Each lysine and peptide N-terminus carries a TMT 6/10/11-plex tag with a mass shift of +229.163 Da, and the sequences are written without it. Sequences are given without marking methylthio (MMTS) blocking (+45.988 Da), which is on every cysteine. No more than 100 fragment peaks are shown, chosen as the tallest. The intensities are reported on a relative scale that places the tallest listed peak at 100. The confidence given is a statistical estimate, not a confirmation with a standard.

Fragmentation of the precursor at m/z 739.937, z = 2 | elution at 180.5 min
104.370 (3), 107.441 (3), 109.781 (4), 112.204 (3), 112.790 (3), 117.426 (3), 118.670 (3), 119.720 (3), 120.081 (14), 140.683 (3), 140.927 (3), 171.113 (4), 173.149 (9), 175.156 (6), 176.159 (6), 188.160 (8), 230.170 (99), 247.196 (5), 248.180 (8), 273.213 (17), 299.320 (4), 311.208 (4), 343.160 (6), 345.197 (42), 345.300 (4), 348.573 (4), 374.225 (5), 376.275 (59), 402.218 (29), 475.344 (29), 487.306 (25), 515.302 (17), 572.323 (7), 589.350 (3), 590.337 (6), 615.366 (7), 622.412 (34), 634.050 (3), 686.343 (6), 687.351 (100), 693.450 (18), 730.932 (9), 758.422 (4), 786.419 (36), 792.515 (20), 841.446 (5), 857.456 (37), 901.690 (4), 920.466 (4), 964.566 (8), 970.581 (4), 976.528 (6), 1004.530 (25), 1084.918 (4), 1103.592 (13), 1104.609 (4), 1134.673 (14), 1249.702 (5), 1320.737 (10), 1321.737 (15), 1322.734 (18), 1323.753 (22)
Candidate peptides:
1. DGLGDVAFVK	secure
PTMs: only the fixed ones | Elemental formula: C62[13C]8H113N13[15N]2O19 | Explained intensity: 74% | Cleavages seen: 9 of 9 | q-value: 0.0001 | Measured neutral mass: 1477.859 Da | Residues the ladder does not order: none
Peak assignments: b5 (687.351), tag ion (230.170), y1 (376.275), b1 (345.197), b7 (857.456), b6 (786.419), y3 (622.412), y2 (475.344), b2 (402.218), a3 (487.306), b8 (1004.530), y5 (792.515), y4 (693.450), b3 (515.302), imm(F) (120.081), y9 (1134.673), b9 (1103.592), prec-H2O^2 (730.932), y7 (964.566), b4 (572.323), a8 (976.528), internal GLGD (343.160), a2 (374.225), a6 (758.422), internal GL (171.113)

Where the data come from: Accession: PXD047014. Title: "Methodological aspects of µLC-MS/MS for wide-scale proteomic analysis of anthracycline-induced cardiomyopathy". This sample is of Oryctolagus cuniculus origin. Sample details: strain: New Zealand White; material: left ventricular myocardium; tmt channels: daunorubicin-treated and saline control, 3 animals each. The digestion used trypsin. Peptides were fragmented with HCD and the spectra were recorded on Q Exactive.